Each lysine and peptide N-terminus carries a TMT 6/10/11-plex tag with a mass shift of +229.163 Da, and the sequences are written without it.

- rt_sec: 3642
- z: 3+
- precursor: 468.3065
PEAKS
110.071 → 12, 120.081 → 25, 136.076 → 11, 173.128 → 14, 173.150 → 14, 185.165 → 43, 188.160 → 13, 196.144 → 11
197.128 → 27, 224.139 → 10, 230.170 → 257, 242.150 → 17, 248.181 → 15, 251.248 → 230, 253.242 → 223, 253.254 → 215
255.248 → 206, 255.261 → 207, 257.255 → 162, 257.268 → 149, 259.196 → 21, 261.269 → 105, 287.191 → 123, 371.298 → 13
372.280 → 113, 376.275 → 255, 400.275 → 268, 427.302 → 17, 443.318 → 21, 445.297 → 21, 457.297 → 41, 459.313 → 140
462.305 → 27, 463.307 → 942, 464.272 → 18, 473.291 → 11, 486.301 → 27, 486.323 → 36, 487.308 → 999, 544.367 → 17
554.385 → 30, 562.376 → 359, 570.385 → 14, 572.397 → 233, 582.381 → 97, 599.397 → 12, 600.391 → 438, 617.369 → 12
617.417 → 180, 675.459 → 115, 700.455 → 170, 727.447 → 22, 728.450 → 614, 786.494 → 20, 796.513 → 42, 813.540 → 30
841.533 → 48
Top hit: GLSLQLVSK
Match probability: 0.99
Modified residues: only the fixed ones
Precursor mass error: +1.1 ppm
Explained intensity: 71%
Bond coverage: 8 of 8
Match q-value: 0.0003
Taxon: Pisum sativum
Residues whose order the peaks leave open: none
Peak assignments:
intact tag 230.170
internal LQ 242.150
a1 259.196
b1 287.191
a2 372.280
y1 376.275
b2 400.275
y2-H2O 445.297
a3 459.313
precursor-H2O 3+ 462.305
y2 463.307
b3 487.308
y3-H2O 544.367
y3 562.376
a4 572.397
b4-H2O 582.381
b4 600.391
y4 675.459
a5 700.455
b5 728.450
y5-NH3 786.494
a6 813.540
b6 841.533

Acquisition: Material from Lathyrus oleraceus subsp. oleraceus was analysed. The sample: material: seed protein isolate. The peptides come from proteins digested with trypsin. Run on Q Exactive.